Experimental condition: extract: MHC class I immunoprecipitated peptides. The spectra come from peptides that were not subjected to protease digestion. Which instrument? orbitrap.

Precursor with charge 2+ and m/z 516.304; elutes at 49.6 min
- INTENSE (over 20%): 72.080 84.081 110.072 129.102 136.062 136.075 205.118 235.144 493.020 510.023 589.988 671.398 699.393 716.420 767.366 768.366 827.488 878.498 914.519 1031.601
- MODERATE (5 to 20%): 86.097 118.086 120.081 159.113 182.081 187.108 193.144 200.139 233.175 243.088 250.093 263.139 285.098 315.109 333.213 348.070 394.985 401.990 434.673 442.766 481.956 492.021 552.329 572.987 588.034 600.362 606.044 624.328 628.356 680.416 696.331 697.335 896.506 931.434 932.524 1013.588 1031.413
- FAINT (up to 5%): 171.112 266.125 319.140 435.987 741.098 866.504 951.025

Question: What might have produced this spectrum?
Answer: FPRNLAKSV - very high

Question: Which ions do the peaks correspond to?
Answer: imm. V 72.080 | imm. K-NH3 84.081 | imm. L/I 86.097 | y1 118.086 | imm. F 120.081 | y2-H2O 187.108 | y2 205.118 | y3 333.213 | y8^2+ 442.766 | PRNLA internal 552.329 | a5 600.362 | b5 628.356 | a6 671.398 | PRNLAK internal 680.416 | b6 699.393 | b7 827.488 | b8-H2O 896.506 | b8 914.519 | parent 1031.601

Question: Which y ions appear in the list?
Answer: y1, y2, y3 and y8.

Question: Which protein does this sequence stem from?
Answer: Glutamine--fructose-6-phosphate aminotransferase [isomerizing] 1 (GFPT1, Q06210), residues 688 to 696 (not unique: other genes encoding it, 1).

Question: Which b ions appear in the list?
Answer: b5, b6, b7 and b8.